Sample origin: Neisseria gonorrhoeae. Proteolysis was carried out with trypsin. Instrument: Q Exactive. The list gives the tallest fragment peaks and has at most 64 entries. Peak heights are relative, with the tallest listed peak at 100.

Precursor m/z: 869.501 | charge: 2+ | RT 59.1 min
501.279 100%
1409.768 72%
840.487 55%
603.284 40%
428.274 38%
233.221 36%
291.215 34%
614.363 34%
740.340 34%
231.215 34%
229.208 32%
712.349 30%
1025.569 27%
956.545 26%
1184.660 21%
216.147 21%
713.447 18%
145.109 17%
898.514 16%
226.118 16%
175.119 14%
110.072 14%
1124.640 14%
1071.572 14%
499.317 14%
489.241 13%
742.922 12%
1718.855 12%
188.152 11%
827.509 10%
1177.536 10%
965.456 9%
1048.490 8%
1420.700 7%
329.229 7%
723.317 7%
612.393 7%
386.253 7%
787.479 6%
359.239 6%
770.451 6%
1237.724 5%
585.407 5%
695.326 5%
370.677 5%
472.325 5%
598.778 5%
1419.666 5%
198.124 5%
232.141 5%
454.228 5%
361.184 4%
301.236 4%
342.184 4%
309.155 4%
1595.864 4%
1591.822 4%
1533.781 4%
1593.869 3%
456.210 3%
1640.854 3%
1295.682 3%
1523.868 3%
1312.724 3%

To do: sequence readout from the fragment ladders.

The 2+ precursor at m/z 869.501 corresponds to a neutral mass of 1736.987 Da.

From the C-terminus, the y series, with water plus one proton (19.018) as its origin:
y1 291.215: +272.197 = K(+144.10)
y2 428.274: +137.059 = H
y3 499.317: +71.043 = A
y4 612.393: +113.076 = L/I
y6 840.487: +228.094 = tentatively D + L/I, or E + V, or M + P, or N + N, order unknown
y8 1025.569: +185.082 = tentatively A + N, or G + Q, order unknown
y9 1124.640: +99.071 = V
y10 1237.724: +113.084 = L/I
y12 1409.768: +172.044 = tentatively D + G, order unknown
From the last y ion to the whole peptide (MH+): 328.23 = tentatively A + L/I, after taking off the terminal +144.10, order unknown

From the N-terminus, the b series, with one proton (1.007) as its origin:
b1 216.147: +215.140 = A with the terminal +144.10
b2 329.229: +113.082 = L/I
b3 386.253: +57.024 = G
b4 501.279: +115.026 = D
b5 614.363: +113.084 = L/I
b ion 770.451: +156.088 = tentatively R, or G + V, order unknown
b ion 898.514: +128.063 = Q

b 770.451 plus y 1025.569 differs from the neutral mass plus two protons by 57.02 = G

That gives (itraq4)-ALGDLVGQ<228.094>LAHK(itraq4); these steps do not settle the rest. Read L as L or I.

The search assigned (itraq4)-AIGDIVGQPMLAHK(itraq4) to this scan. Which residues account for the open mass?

PM accounts for the 228.094 gap (calc. 228.093).
Calculated mass 1736.985 Da; observed 1736.987 Da.

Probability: 0.99
Matched peaks: 110.072 imm. H, 145.109 intact tag, 188.152 a1, 198.124 int(QP-CO), 216.147 b1, 226.118 int(QP), 291.215 y1, 301.236 a2, 329.229 b2, 342.184 int(PML), 386.253 b3, 428.274 y2, 499.317 y3, 501.279 b4, 612.393 y4, 614.363 b5, 770.451 b7, 840.487 y6, 898.514 b8, 1025.569 y8, 1124.640 y9, 1237.724 y10, 1409.768 y12